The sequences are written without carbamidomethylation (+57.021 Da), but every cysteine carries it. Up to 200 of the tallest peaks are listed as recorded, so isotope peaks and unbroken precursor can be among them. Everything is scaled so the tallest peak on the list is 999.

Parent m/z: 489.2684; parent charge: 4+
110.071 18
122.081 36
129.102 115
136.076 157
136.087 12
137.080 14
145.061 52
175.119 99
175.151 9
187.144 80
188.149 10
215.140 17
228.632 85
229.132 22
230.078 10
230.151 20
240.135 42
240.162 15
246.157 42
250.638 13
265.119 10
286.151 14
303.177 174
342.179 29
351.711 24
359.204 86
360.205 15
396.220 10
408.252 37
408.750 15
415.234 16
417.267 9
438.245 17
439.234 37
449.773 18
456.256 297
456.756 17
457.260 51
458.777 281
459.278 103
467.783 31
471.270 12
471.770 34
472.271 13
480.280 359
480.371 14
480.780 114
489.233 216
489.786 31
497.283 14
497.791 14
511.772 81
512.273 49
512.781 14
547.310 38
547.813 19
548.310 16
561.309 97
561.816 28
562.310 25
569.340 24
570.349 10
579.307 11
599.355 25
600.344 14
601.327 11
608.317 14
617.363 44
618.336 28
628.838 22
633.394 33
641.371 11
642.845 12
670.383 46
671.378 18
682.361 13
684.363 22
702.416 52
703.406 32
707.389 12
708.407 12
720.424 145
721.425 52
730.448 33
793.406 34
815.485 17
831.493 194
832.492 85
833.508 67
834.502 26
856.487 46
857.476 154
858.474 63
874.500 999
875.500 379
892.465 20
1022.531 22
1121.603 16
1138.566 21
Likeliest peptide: TKGQPREPQVYTLPPSR (99%)
PTMs: none; Elemental formula: C86H140N26O26; Precursor mass error: +0.7 ppm; Matched intensity: 23%
Marked peaks:
| m/z | ion |
|---|---|
| 136.076 | Y immonium |
| 137.080 | Y immonium isotope |
| 175.119 | y1 |
| 228.632 | y4++ |
| 229.132 | y4++ isotope |
| 230.151 | b2 |
| 342.179 | y3-NH3 |
| 359.204 | y3 |
| 360.205 | y3 isotope |
| 415.234 | b4 |
| 438.245 | y4-H2O |
| 439.234 | y4-NH3 |
| 456.256 | y4 |
| 457.260 | y4 isotope |
| 511.772 | b9++ |
| 512.273 | b9++ isotope |
| 561.309 | b10++ |
| 561.816 | b10++ isotope |
| 569.340 | y5 |
| 579.307 | y10++ |
| 608.317 | internal-PREPQ |
| 618.336 | y16+++ |
| 642.845 | b11++ |
| 670.383 | y6 |
| 684.363 | b12-H2O++ |
| 1022.531 | b9 |
| 1121.603 | b10 |

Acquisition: Sample from Homo sapiens. Sample details: material: urine; method: Orbitrap Exploris 480, FAIMS 3 compensation voltages, 180 min gradient. Proteins were proteolysed with trypsin. Fragmented using HCD.